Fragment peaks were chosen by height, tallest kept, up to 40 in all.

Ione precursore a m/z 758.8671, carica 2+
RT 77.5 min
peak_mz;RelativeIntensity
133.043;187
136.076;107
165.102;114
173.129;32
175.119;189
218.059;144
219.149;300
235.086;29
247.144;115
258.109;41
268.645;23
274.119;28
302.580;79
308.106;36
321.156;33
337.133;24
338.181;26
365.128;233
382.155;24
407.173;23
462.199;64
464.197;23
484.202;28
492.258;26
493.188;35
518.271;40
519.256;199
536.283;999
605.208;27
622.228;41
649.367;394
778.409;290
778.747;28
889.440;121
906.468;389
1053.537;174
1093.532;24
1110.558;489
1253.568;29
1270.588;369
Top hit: VFC[+57.0215]GFQEIPTYR
Confidence: almost certain, 99%
Elemental formula: C70H101N17O19S; Calculated monoisotopic mass: 1515.7180 Da; Precursor error: +1.1 ppm; Matched intensity: 91%; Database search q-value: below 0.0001; Taxon: Cajanus cajan; Residues whose order the peaks leave open: V1-F2, P9-T10
Ions assigned: 133.043 Imm-C(cam) | 136.076 Imm-Y | 175.119 y1 | 218.059 int. C[+57.0215]G | 219.149 a2 | 247.144 b2 | 258.109 int. QE | 308.106 int. FC[+57.0215] | 321.156 y2-NH3 | 338.181 y2 | 365.128 int. FC[+57.0215]G | 407.173 b3 | 462.199 int. GFQE | 464.197 b4 | 493.188 int. C[+57.0215]GFQ | 518.271 y4-H2O | 519.256 y4-NH3 | 536.283 y4 | 649.367 y5 | 778.409 y6 | 889.440 y7-NH3 | 906.468 y7 | 1053.537 y8 | 1093.532 y9-NH3 | 1110.558 y9 | 1253.568 y10-NH3 | 1270.588 y10

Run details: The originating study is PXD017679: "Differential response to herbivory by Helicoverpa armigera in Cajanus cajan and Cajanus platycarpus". Sample organism: Cajanus cajan. Recorded for this sample: material: leaf. The proteins had been digested by trypsin. Data were collected on Q Exactive HF.